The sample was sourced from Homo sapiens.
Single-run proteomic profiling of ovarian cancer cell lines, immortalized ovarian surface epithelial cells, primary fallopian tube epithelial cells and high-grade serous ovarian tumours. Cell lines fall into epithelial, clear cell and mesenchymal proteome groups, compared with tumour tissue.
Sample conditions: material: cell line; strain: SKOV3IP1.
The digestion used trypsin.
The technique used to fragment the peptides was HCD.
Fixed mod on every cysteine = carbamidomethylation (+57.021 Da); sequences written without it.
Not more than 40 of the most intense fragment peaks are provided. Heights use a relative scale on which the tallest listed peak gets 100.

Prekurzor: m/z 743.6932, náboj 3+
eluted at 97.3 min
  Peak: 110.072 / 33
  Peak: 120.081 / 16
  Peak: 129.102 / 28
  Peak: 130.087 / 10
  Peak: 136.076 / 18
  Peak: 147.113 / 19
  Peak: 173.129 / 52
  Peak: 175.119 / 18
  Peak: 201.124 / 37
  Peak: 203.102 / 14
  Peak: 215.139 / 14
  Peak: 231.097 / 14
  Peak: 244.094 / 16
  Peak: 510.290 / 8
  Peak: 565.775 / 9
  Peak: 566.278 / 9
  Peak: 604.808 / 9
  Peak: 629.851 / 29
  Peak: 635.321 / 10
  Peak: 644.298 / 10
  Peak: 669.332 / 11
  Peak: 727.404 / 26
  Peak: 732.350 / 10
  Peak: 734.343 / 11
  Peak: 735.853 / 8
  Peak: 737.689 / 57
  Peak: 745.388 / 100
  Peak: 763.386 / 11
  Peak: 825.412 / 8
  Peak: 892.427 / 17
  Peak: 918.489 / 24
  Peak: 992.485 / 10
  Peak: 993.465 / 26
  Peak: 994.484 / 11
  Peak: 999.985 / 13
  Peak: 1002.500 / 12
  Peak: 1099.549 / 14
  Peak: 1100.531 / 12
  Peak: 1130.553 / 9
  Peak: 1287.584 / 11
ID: TEELNREVAGHTEQLQ[Deamidated]MSR 85%
Modified residues: deamidation on Q16 | Calculated monoisotopic mass: 2228.0492 Da | Precursor mass error: +3.9 ppm | Explained intensity: 34% | Bonds covered: 7 of 18 | Protein: Keratin, type I cytoskeletal 19 (KRT19, P08727) | Residues whose order the peaks leave open: T1-E2, E3-G10, L15-S18
Peaks accounted for:
- imm. H, 110.072
- y1, 175.119
- a2, 203.102
- b2, 231.097
- y9^2, 565.775
- y9^2 M+1, 566.278
- y5, 635.321
- b12^2, 669.332
- precursor-18^3, 737.689
- y6, 763.386
- y7, 892.427
- y8, 993.465
- y17^2, 999.985
- b10, 1099.549
- y9, 1130.553